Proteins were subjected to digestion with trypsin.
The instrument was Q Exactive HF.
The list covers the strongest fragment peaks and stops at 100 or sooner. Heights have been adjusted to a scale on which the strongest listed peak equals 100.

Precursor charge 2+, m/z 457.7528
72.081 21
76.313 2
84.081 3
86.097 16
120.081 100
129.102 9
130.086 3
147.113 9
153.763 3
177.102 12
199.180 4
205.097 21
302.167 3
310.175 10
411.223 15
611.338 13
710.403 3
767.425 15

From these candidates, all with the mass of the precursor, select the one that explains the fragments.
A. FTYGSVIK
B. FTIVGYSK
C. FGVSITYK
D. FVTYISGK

C, i.e. FGVSITYK. Matching the b and y ions to the spectrum gives 2 for A, 2 for B, 7 for C and 2 for D.

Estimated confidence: 99%
Peak annotations: F immonium = 120.081 | b2 = 205.097 | V immonium = 72.081 | L/I immonium = 86.097 | y7 = 767.425 | y3 = 411.223 | y5 = 611.338 | a2 = 177.102 | y2 = 310.175 | y1 = 147.113 | y1-H2O = 129.102 | y6 = 710.403 | K-NH3 immonium = 84.081 | y1-NH3 = 130.086